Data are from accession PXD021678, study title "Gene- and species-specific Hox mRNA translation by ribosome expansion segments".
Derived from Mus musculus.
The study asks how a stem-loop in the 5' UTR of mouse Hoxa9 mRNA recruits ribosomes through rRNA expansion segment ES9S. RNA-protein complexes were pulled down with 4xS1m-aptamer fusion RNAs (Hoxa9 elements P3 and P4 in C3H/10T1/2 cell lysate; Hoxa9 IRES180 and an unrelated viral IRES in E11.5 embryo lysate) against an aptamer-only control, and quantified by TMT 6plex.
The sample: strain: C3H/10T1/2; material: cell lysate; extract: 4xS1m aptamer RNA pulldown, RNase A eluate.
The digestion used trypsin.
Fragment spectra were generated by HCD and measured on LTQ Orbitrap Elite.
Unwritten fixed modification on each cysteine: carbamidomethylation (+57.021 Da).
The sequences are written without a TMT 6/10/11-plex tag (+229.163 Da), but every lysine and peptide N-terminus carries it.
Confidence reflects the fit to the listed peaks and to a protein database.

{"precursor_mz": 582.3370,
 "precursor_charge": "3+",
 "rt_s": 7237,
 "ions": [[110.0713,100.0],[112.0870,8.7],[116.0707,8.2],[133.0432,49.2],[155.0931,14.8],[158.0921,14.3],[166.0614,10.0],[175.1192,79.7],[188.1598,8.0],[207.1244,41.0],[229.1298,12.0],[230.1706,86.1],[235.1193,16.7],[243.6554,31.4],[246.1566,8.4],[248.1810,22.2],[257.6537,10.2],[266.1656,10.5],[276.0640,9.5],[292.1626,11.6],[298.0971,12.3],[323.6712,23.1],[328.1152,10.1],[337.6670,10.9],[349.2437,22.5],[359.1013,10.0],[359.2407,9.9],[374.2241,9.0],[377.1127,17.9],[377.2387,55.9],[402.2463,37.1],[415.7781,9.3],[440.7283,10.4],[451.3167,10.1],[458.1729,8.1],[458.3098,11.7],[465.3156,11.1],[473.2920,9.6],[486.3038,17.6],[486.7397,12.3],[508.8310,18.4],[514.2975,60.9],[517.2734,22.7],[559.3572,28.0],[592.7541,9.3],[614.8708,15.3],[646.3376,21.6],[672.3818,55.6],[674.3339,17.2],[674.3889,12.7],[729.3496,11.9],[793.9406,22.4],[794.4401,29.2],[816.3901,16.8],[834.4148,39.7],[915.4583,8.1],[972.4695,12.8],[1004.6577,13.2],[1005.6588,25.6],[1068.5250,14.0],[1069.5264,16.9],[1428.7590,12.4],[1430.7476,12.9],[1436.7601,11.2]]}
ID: SGVKVSPDDVQR 99%
Calculated monoisotopic mass: 1743.9885 Da
Explained intensity: 31%
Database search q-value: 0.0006
Species: Mus musculus
Fragment ions:
- intact tag, 230.17
- y1, 175.12
- b9²⁺, 672.38
- y3, 402.25
- y4, 517.27
- b6²⁺, 508.83
- y7, 816.39
- b8²⁺, 614.87
- y1-NH3, 158.09
- y6, 729.35
- b5²⁺, 465.32
- int. PDD, 328.12
- b3, 473.29
- b4²⁺, 415.78
- b2, 374.22
- imm(R-NH3), 112.09
- y8, 915.46